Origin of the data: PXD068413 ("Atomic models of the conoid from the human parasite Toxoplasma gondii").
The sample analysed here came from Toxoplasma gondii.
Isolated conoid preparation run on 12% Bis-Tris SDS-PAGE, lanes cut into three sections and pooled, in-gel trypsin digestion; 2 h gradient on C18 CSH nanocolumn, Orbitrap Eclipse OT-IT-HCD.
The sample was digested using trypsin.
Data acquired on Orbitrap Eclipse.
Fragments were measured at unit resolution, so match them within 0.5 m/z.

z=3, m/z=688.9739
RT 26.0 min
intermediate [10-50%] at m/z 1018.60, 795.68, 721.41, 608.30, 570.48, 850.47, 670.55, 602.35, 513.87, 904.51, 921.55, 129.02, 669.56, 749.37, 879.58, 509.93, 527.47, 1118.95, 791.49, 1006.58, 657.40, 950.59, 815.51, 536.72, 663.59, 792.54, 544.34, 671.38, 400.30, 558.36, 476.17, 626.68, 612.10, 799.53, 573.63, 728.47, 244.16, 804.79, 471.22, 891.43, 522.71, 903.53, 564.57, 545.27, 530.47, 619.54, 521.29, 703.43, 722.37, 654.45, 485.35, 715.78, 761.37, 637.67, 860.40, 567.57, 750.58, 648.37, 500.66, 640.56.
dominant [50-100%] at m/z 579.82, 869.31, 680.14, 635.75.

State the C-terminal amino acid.
R = arginine.

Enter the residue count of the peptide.
Number of residues: 21.

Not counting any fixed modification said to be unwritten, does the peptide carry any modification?
Yes, oxidation on M1 and oxidation on M20.

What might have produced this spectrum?
M(ox)HAAGGEETSGAASALSQAM(ox)R
Probability: 99%

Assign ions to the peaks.
721.41 y6 | 608.30 y5 | 670.55 b7 | 513.87 b11-H2O++ | 879.58 y8 | 791.49 y16++ | 950.59 y9 | 400.30 b8++ | 558.36 b12++ | 799.53 b8 | 522.71 b11++ | 521.29 y4 | 703.43 y6-H2O | 722.37 y6 13C | 485.35 b10-H2O++ | 637.67 b14++

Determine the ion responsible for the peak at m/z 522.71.
Ion: b11++. m/z: 522.71. Corresponds to the first 11 residues (MHAAGGEETSG), charge 2+.

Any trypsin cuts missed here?
None were missed.